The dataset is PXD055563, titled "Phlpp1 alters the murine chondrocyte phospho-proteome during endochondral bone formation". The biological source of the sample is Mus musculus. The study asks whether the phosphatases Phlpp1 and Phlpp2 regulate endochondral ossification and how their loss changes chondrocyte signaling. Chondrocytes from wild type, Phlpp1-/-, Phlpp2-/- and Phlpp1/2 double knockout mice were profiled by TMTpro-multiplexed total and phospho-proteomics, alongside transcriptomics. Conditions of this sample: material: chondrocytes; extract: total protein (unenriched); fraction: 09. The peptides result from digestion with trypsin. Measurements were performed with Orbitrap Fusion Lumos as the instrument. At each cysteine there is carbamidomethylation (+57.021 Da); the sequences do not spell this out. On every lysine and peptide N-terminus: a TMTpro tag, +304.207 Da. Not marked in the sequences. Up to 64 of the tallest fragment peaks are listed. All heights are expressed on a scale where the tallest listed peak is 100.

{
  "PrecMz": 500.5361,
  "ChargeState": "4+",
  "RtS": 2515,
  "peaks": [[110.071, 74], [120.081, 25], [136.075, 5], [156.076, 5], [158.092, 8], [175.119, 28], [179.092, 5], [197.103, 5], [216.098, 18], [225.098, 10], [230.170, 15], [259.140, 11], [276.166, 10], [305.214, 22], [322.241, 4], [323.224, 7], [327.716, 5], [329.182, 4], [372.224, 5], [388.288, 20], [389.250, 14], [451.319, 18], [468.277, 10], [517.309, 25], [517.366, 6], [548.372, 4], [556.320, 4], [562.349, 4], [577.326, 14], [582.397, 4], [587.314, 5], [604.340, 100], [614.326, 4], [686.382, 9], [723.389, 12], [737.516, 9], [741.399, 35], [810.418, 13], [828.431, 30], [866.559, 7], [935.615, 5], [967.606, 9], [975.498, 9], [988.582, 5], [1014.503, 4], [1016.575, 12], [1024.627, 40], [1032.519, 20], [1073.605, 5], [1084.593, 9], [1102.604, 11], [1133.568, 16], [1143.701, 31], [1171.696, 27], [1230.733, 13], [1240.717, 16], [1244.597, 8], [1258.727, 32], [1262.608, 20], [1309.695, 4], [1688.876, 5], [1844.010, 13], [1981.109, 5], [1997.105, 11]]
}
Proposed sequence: KETGFSHSQITR (99%)
Molecular formula: C75[13C]14H145N21[15N]4O26 | Calculated mass: 1998.1144 Da | Precursor mass error: +0.5 ppm | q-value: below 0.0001 | Measured neutral mass: 1998.115 Da | Order not fixed by the main ion series: none
Annotation: y(1) 175.119, y(2) 276.166, y(3) 389.250, y(4) 517.309, y(5) 604.340, y(6) 741.399, y(7) 828.431, y(8) 975.498, y(9) 1032.519, y(10) 1133.568, y(11) 1262.608, b(1) 737.516, b(2) 866.559, b(3) 967.606, b(4) 1024.627, b(5) 1171.696, b(6) 1258.727, y(1)-NH3 158.092, y(2)-NH3 259.140, y(3)-NH3 372.224, y(5)-NH3 587.314, y(6)-H2O 723.389, y(7)-H2O 810.418, y(9)-H2O 1014.503, y(11)-H2O 1244.597, b(6)-H2O 1240.717, a(5) 1143.701, a(6) 1230.733, int SH-CO 197.103, int SQ 216.098, int SH 225.098, int SQI 329.182, imm H 110.071, imm F 120.081, tag ion 305.214